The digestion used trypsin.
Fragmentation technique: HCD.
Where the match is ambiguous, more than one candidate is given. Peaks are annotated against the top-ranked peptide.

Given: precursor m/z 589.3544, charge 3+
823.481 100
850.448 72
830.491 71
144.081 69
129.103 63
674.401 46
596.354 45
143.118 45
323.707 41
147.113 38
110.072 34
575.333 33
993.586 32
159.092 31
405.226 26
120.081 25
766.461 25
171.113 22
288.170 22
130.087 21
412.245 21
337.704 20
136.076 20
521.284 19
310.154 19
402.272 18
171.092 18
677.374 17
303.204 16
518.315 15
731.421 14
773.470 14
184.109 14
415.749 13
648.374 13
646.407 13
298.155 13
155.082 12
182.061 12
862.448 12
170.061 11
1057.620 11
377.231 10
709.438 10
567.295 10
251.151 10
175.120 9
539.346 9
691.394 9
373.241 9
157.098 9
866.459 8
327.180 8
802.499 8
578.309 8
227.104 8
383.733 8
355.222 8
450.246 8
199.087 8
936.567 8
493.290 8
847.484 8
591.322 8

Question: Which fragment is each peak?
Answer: y1 +K at 147.113, y3 +GV at 303.204, y4 +V at 402.272, y6 +GH at 596.354, y7 +L at 709.438, y7++ at 355.222, y8 +G at 766.461, y8++ at 383.733, y9 +G at 823.481, y9++ at 412.245, y10 +L at 936.567, y11 +G at 993.586, b2 +PG at 155.082, b4 +LH at 405.226, b5 +I at 518.315, b6 +G at 575.333, b6++ at 288.170, b7 +V at 674.401, b7++ at 337.704, b8 +V at 773.470, b9 +G at 830.491, b9++ at 415.749, b12 +LGG at 1057.620, y1-H2O at 129.103, y1-NH3 at 130.087, a4 at 377.231, a7 at 646.407, a9 at 802.499, internal GL-CO at 143.118, internal GV at 157.098, internal GL at 171.113, internal LH at 251.151, imm H at 110.072

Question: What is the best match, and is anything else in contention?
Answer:
1. PGLHIGVVGLGGLGHVGVK: 99%

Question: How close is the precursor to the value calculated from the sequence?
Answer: Theoretical m/z 589.3527; mass error +2.9 ppm.

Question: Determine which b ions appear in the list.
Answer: b2, b4, b5, b6, b7, b8, b9 and b12.

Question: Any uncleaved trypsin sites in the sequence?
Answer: No missed sites.